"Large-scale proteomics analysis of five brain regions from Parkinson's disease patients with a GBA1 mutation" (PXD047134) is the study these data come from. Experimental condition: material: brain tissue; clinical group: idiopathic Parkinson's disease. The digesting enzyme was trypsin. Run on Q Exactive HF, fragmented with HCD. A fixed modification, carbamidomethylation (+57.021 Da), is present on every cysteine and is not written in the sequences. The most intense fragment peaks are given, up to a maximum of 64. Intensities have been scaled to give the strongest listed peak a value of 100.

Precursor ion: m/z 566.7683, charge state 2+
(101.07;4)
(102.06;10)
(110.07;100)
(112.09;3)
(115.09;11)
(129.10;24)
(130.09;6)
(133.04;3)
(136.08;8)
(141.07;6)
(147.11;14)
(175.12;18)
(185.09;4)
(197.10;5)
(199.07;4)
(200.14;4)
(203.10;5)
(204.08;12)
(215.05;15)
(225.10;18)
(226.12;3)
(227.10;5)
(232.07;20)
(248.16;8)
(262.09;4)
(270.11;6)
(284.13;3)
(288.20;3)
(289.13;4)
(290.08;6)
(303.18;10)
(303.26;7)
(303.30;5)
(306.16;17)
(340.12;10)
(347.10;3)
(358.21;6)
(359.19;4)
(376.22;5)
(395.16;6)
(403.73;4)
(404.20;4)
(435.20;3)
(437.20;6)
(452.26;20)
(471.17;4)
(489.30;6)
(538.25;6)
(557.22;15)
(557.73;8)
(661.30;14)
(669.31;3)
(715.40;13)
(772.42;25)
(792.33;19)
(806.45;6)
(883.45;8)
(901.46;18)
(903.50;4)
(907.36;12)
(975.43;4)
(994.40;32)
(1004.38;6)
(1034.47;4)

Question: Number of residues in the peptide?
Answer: 10 residues.

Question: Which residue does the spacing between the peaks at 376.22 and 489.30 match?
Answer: Measured gap 113.08 versus residue mass 113.08: a match to leucine or isoleucine (L/I).

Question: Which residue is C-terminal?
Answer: Lysine, symbol K.

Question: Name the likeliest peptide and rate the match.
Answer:
1. ACEGPELQTK - 99%

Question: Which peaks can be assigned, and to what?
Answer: 101.07 = Q immonium | 102.06 = E immonium | 129.10 = y1-H2O | 130.09 = y1-NH3 | 133.04 = C(cam) immonium | 147.11 = y1 | 204.08 = a2 | 232.07 = b2 | 248.16 = y2 | 284.13 = int. EGP | 347.10 = int. CEG | 358.21 = y6++ | 359.19 = y3-NH3 | 376.22 = y3 | 489.30 = y4 | 715.40 = y6 | 772.42 = y7 | 883.45 = y8-H2O | 901.46 = y8
Probably co-isolated: HSDMPEEMR (2+), giving 175.12 = y1 | 225.10 = b2 | 306.16 = y2 | 340.12 = b3 | 435.20 = y3 | 471.17 = b4 | 661.30 = y5 | 792.33 = y6 | 907.36 = y7 | 994.40 = y8